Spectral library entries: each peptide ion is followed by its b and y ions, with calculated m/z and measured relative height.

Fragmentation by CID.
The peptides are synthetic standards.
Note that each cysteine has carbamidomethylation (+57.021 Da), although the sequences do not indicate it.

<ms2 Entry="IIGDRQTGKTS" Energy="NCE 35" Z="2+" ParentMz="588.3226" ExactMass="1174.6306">
<mass_to_charge>207.098 227.175 335.193 389.214 392.214 399.224 475.239 485.277 493.262 531.781 535.801 555.325 683.383 777.421 784.431 841.453 949.470 969.548</mass_to_charge>
<abundance>20 60 10 40 30 60 210 320 60 170 999 50 40 110 90 160 260 220</abundance>
<assignment>"y2" "b2" "y3" "y7++" "y4" "b4" "y9++" "b9++" "y5" "y10++" "b10++" "b5" "b6" "y7" "b7" "b8" "y9" "b9"</assignment>
</ms2>

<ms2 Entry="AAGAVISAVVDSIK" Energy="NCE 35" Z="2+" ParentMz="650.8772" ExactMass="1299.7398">
<mass_to_charge>200.103 260.197 271.140 347.229 370.208 462.256 483.293 515.811 551.329 561.324 570.325 579.840 615.359 641.362 660.393 731.430 740.430 818.462 839.499 931.546 954.525 1030.614 1041.557 1101.651 1154.642 1158.673</mass_to_charge>
<abundance>30 30 160 90 360 210 280 70 20 250 130 20 20 360 250 320 150 759 140 999 90 320 50 20 30 60</abundance>
<assignment>"b3" "y2" "b4" "y3" "b5" "y4" "b6" "y10++" "y11++" "y5" "b7" "y12++" "y13++" "b8" "y6" "y7" "b9" "y8" "b10" "y9" "b11" "y10" "b12" "y11" "b13" "y12"</assignment>
</ms2>

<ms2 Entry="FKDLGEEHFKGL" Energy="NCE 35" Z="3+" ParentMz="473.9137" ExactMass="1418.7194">
<mass_to_charge>189.123 276.171 301.176 317.218 365.698 391.198 410.198 430.219 458.730 464.287 478.727 504.282 515.272 561.303 572.785 601.346 616.309 636.833 644.820 690.346 730.388 819.388 916.452 956.447</mass_to_charge>
<abundance>30 150 110 40 140 80 20 70 190 150 30 20 340 10 999 70 100 350 150 80 30 20 60 30</abundance>
<assignment>"y2" "b2" "y5++" "y3" "y6++" "b3" "b7++" "y7++" "y8++" "y4" "b8++" "b4" "y9++" "b5" "y10++" "y5" "b10++" "y11++" "b11++" "b6" "y6" "b7" "y8" "b8"</assignment>
</ms2>

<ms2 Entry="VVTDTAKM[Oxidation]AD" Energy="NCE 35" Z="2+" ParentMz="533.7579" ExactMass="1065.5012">
<mass_to_charge>199.144 205.082 300.192 352.117 415.219 431.721 434.689 467.239 480.212 484.224 516.266 551.249 587.304 652.297 715.398 767.324 862.434 868.372 933.471 967.440</mass_to_charge>
<abundance>230 50 70 40 60 310 180 629 190 30 130 170 120 140 90 160 190 999 80 20</abundance>
<assignment>"b2" "y2" "b3" "y3" "b4" "b8++" "y8++" "b9++" "y4" "y9++" "b5" "y5" "b6" "y6" "b7" "y7" "b8" "y8" "b9" "y9"</assignment>
</ms2>

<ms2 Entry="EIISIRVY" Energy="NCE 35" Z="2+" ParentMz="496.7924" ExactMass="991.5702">
<mass_to_charge>182.081 243.134 281.150 356.218 356.721 375.729 406.255 432.271 437.251 443.250 550.335 556.334 637.367 712.435 750.451 811.504</mass_to_charge>
<abundance>97 134 97 61 12 292 24 24 999 85 231 24 816 61 366 73</abundance>
<assignment>"y1" "b2" "y2" "b3" "b6++" "y6++" "b7++" "y7++" "y3" "b4" "y4" "b5" "y5" "b6" "y6" "b7"</assignment>
</ms2>

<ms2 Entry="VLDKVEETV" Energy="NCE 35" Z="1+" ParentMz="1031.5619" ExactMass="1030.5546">
<mass_to_charge>328.187 456.282 555.350 576.288 684.393 704.383 813.435 819.409 914.483 932.494</mass_to_charge>
<abundance>20 200 539 10 460 120 969 180 999 80</abundance>
<assignment>"b3" "b4" "b5" "y5" "b6" "y6" "b7" "y7" "b8" "y8"</assignment>
</ms2>

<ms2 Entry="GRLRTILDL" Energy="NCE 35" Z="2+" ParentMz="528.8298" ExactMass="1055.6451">
<mass_to_charge>247.129 292.685 327.214 349.227 405.769 463.283 483.315 843.530 925.558</mass_to_charge>
<abundance>20 20 30 20 90 999 10 20 10</abundance>
<assignment>"y2" "b5++" "b3" "b6++" "b7++" "b8++" "b4" "y7" "b8"</assignment>
</ms2>

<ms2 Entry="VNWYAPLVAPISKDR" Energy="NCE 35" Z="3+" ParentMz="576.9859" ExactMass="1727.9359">
<mass_to_charge>175.119 214.119 253.140 358.208 393.727 400.198 418.241 443.261 499.803 505.273 548.330 563.261 583.848 618.357 634.298 665.380 715.410 720.406 731.351 758.420 777.919 786.447 815.441 844.435 885.515 943.504 998.599</mass_to_charge>
<abundance>20 100 20 50 40 80 20 20 20 40 420 40 150 20 20 430 110 10 20 999 30 60 150 10 20 10 10</abundance>
<assignment>"y1" "b2" "y4++" "y6++" "y7++" "b3" "y3" "y8++" "y9++" "y4" "y10++" "b4" "y11++" "y5" "b5" "y12++" "y6" "b13++" "b6" "y13++" "b14++" "y7" "y14++" "b7" "y8" "b8" "y9"</assignment>
</ms2>

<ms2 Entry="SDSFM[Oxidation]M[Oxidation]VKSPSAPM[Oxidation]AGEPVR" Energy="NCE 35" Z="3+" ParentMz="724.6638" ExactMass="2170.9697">
<mass_to_charge>290.098 371.240 388.192 437.167 472.237 500.283 515.753 523.220 557.304 564.279 571.746 584.202 607.795 615.263 628.341 650.781 671.843 699.307 731.237 772.825 775.377 794.895 808.344 830.306 836.854 868.412 872.429 901.376 941.947 943.467 949.902 958.401 985.463 999.436 1030.499 1042.976 1045.433 1127.551 1214.583 1229.518 1300.555</mass_to_charge>
<abundance>20 90 20 999 110 50 20 30 170 220 30 30 130 60 240 240 190 60 20 30 60 80 110 120 70 150 430 70 50 50 40 60 80 70 70 20 90 30 10 40 310</abundance>
<assignment>"b3" "y3" "y7++" "b4" "y9++" "y4" "y10++" "b9++" "y5" "y11++" "b10++" "b5" "y12++" "b11++" "y6" "b12++" "y13++" "b13++" "b6" "b14++" "y7" "y15++" "b15++" "b7" "b16++" "y16++" "y8" "b17++" "y17++" "y9" "b18++" "b8" "y18++" "b19++" "y10" "y19++" "b9" "y11" "y12" "b11" "b12"</assignment>
</ms2>

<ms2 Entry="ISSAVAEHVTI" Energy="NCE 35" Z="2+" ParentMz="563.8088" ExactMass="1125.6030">
<mass_to_charge>201.123 233.150 332.218 359.193 384.716 398.203 447.738 458.261 463.751 469.277 498.261 507.267 529.298 598.320 658.341 669.357 768.425 795.400 839.462 894.468 926.494 995.516 1013.526</mass_to_charge>
<abundance>100 220 30 60 10 30 130 230 90 130 999 110 100 170 60 559 260 140 70 669 380 490 100</abundance>
<assignment>"b2" "y2" "y3" "b4" "y7++" "b8++" "b9++" "b5" "y9++" "y4" "b10++" "y10++" "b6" "y5" "b7" "y6" "y7" "b8" "y8" "b9" "y9" "b10" "y10"</assignment>
</ms2>

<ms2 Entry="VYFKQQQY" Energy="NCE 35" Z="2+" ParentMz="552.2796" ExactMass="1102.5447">
<mass_to_charge>182.081 263.139 310.140 397.713 410.207 421.214 438.198 461.743 502.745 538.302 566.257 666.361 694.352 794.420 841.420 922.478 1004.484</mass_to_charge>
<abundance>50 410 70 40 100 90 20 460 150 40 20 40 200 220 999 140 30</abundance>
<assignment>"y1" "b2" "y2" "b6++" "b3" "y6++" "y3" "b7++" "y7++" "b4" "y4" "b5" "y5" "b6" "y6" "b7" "y7"</assignment>
</ms2>

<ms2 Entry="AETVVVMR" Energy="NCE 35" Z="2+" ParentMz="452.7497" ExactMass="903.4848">
<mass_to_charge>175.119 201.087 302.135 306.159 352.710 401.203 405.228 417.231 500.271 504.296 599.340 603.365 704.412 730.380</mass_to_charge>
<abundance>200 450 175 175 200 350 350 100 225 824 250 325 999 125</abundance>
<assignment>"y1" "b2" "b3" "y2" "y6++" "b4" "y3" "y7++" "b5" "y4" "b6" "y5" "y6" "b7"</assignment>
</ms2>

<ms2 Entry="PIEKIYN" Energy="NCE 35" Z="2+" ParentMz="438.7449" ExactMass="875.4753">
<mass_to_charge>133.061 211.144 296.124 340.187 372.718 390.219 409.208 468.282 537.303 581.366 666.346 744.429 779.430</mass_to_charge>
<abundance>50 210 90 60 100 30 20 50 80 90 999 180 190</abundance>
<assignment>"y1" "b2" "y2" "b3" "b6++" "y6++" "y3" "b4" "y4" "b5" "y5" "b6" "y6"</assignment>
</ms2>